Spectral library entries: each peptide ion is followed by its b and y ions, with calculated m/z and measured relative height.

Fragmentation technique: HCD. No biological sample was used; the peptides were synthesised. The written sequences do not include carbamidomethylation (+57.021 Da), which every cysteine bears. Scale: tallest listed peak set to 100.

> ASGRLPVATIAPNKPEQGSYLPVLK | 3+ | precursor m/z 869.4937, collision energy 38
147.113|41 "y1+"
159.076|3 "b2+"
243.145|17 "b5++"
260.197|73 "y2+"
291.672|3 "b6++"
341.206|10 "b7++"
359.265|7 "y3+"
372.199|36 "b4+"
376.724|3 "b8++"
427.248|14 "b9++"
456.318|91 "y4+"
485.283|19 "b5+"
569.402|10 "y5+"
681.404|27 "b7+"
732.465|5 "y6+"
737.430|6 "b15++"
752.441|28 "b8+"
801.952|3 "b16++"
853.489|58 "b9+"
876.519|6 "y8+"
877.496|5 "y16++"
938.008|4 "b19++"
966.573|44 "b10+"
1004.578|4 "y9+"
1037.610|100 "b11+"
1076.081|2 "b21++"
1133.620|2 "y10+"
1134.663|2 "b12+"
1230.673|19 "y11+"
1230.684|19 "b24++"
1248.706|21 "b13+"
1358.768|3 "y12+"
1376.801|20 "b14+"

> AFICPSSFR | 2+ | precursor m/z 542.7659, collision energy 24
175.119|5 "y1+"
219.113|53 "b2+"
332.197|20 "b3+"
377.171|15 "y6++"
433.713|24 "y7++"
492.228|10 "b4+"
507.247|4 "y8++"
593.304|100 "y5+"
753.335|75 "y6+"
866.419|42 "y7+"

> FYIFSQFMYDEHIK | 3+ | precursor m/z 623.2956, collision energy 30
147.113|23 "y1+"
260.197|16 "y2+"
311.139|92 "b2+"
321.166|1 "y5++"
397.256|19 "y3+"
402.698|6 "y6++"
424.223|23 "b3+"
468.218|4 "y7++"
526.298|28 "y4+"
541.752|5 "y8++"
571.292|6 "b4+"
605.782|8 "y9++"
641.325|41 "y5+"
649.298|24 "y10++"
722.832|33 "y11++"
779.374|16 "y12++"
786.382|13 "b6+"
804.389|100 "y6+"
860.906|2 "y13++"
933.451|5 "b7+"
935.429|72 "y7+"
1064.491|2 "b8+"
1082.498|66 "y8+"
1210.556|6 "y9+"
1297.588|31 "y10+"
1444.657|7 "y11+"

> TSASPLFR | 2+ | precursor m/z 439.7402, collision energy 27
175.119|8 "y1+"
189.087|35 "b2+"
260.124|7 "b3+"
266.666|15 "y4++"
310.182|9 "y5++"
322.187|3 "y2+"
347.156|5 "b4+"
532.324|51 "y4+"
619.356|51 "y5+"
690.393|100 "y6+"
777.425|22 "y7+"

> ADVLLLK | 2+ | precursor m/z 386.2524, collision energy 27
147.113|35 "y1+"
187.071|59 "b2+"
260.197|74 "y2+"
286.140|23 "b3+"
293.220|7 "y5++"
373.281|65 "y3+"
399.224|6 "b4+"
486.365|88 "y4+"
512.308|3 "b5+"
585.433|100 "y5+"
700.460|56 "y6+"

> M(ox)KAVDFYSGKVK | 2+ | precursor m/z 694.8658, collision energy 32
147.113|16 "y1+"
246.181|21 "y2+"
276.138|66 "b2+"
347.175|61 "b3+"
374.276|6 "y3+"
431.298|14 "y4+"
446.243|18 "b4+"
518.330|23 "y5+"
561.270|12 "b5+"
621.348|11 "y11++"
621.813|14 "b11++"
681.393|19 "y6+"
708.339|7 "b6+"
828.461|42 "y7+"
871.402|8 "b7+"
943.488|72 "y8+"
958.434|5 "b8+"
1015.455|5 "b9+"
1042.557|80 "y9+"
1113.594|100 "y10+"
1143.550|5 "b10+"
1241.689|7 "y11+"

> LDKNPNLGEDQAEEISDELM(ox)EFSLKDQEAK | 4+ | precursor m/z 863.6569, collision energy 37
147.113|49 "y1+"
218.150|68 "y2+"
229.118|25 "b2+"
240.129|10 "y6+++"
347.193|12 "y3+"
357.213|20 "b3+"
426.732|6 "b8++"
471.256|98 "b4+"
475.251|39 "y4+"
491.254|10 "b9++"
533.282|12 "y9++"
548.767|14 "b10++"
568.309|28 "b5+"
590.278|77 "y5+"
612.796|9 "b11++"
648.315|14 "b12++"
671.321|28 "y11++"
682.352|34 "b6+"
718.373|50 "y6+"
727.863|14 "y12++"
792.385|11 "y13++"
795.436|38 "b7+"
831.457|32 "y7+"
849.898|16 "y14++"
893.414|39 "y15++"
918.489|100 "y8+"
949.956|13 "y16++"
981.500|13 "b9+"
1014.478|15 "y17++"
1065.557|58 "y9+"
1078.999|12 "y18++"
1096.527|23 "b10+"
1114.517|7 "y19++"
1194.600|49 "y10+"
1224.585|7 "b11+"
1341.635|27 "y11+"
1454.720|8 "y12+"

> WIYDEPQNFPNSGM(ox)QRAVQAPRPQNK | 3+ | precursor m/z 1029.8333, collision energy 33
261.156|6 "y2+"
300.171|94 "b2+"
463.234|9 "b3+"
486.267|11 "y4+"
578.261|16 "b4+"
632.865|7 "y11++"
707.304|16 "b5+"
739.421|11 "y6+"
947.987|100 "y17++"
1021.521|27 "y18++"
1078.542|21 "y19++"
1108.622|10 "y10+"
1142.572|10 "y20++"
1191.098|67 "y21++"
1255.620|14 "y22++"
1290.579|9 "b10+"
1313.133|11 "y23++"
1394.665|16 "y24++"

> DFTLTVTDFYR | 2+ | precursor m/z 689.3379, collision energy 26
175.119|22 "y1+"
263.103|34 "b2+"
364.150|30 "b3+"
600.278|17 "y4+"
701.325|60 "y5+"
800.394|38 "y6+"
901.441|100 "y7+"
1014.525|45 "y8+"
1115.573|18 "y9+"

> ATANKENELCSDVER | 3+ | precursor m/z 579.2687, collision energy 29
173.092|18 "b2+"
175.119|8 "y1+"
303.148|1 "y5++"
304.162|5 "y2+"
358.172|1 "b4+"
365.180|2 "b7++"
383.163|11 "y6++"
403.230|18 "y3+"
429.701|7 "b8++"
439.705|3 "y7++"
486.267|1 "b5+"
518.257|15 "y4+"
605.289|54 "y5+"
689.817|11 "y11++"
729.353|7 "b7+"
746.838|9 "y12++"
765.320|100 "y6+"
782.357|37 "y13++"
832.881|8 "y14++"
858.395|33 "b8+"
878.404|19 "y7+"
971.479|6 "b9+"
1007.446|4 "y8+"
1121.489|10 "y9+"
1250.532|8 "y10+"

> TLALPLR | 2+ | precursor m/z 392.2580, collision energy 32
175.119|18 "y1+"
215.139|28 "b2+"
249.674|1 "y4++"
286.176|8 "b3+"
288.203|1 "y2+"
385.256|29 "y3+"
498.340|17 "y4+"
569.377|100 "y5+"
682.461|4 "y6+"

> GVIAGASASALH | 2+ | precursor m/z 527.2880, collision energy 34
156.077|78 "y1+"
157.097|33 "b2+"
269.161|40 "y2+"
270.181|84 "b3+"
293.153|1 "y6++"
328.672|1 "y7++"
340.198|17 "y3+"
341.218|11 "b4+"
357.182|1 "y8++"
392.701|1 "y9++"
398.240|3 "b5+"
427.230|17 "y4+"
449.243|2 "y10++"
498.267|15 "y5+"
585.299|36 "y6+"
656.336|17 "y7+"
713.358|100 "y8+"
784.395|86 "y9+"
897.479|10 "y10+"

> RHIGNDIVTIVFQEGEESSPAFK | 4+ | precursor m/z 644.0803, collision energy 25
147.113|8 "y1+"
231.639|6 "y4++"
289.662|1 "b5++"
294.167|1 "b2+"
294.181|6 "y2+"
318.671|1 "y6++"
336.186|1 "b9+++"
347.175|33 "b6++"
365.218|3 "y3+"
373.880|2 "b10+++"
383.193|2 "y7++"
403.717|32 "b7++"
406.903|9 "b11+++"
447.714|3 "y8++"
453.251|23 "b8++"
455.926|9 "b12+++"
462.271|32 "y4+"
464.273|2 "b4+"
476.225|5 "y9++"
498.612|2 "b13+++"
503.775|51 "b9++"
540.746|5 "y10++"
541.626|3 "b14+++"
549.303|24 "y5+"
560.317|61 "b10++"
560.634|4 "b15+++"
604.775|7 "y11++"
609.851|100 "b11++"
636.335|55 "y6+"
678.309|12 "y12++"
683.385|17 "b12++"
693.343|14 "b6+"
727.844|3 "y13++"
747.415|22 "b13++"
765.378|56 "y7+"
784.386|3 "y14++"
806.427|17 "b7+"
811.936|21 "b14++"
834.909|2 "y15++"
840.447|10 "b15++"
884.444|1 "y16++"
894.420|17 "y8+"
904.968|14 "b16++"
905.495|19 "b8+"
951.442|68 "y9+"
969.489|3 "b17++"
1006.543|10 "b9+"
1013.005|1 "b18++"
1056.521|1 "b19++"
1080.484|37 "y10+"
1119.627|13 "b10+"
1140.566|2 "b21++"
1140.573|2 "y21++"
1208.543|5 "y11+"
1218.695|9 "b11+"
1355.611|5 "y12+"
1365.764|3 "b12+"
1454.680|1 "y13+"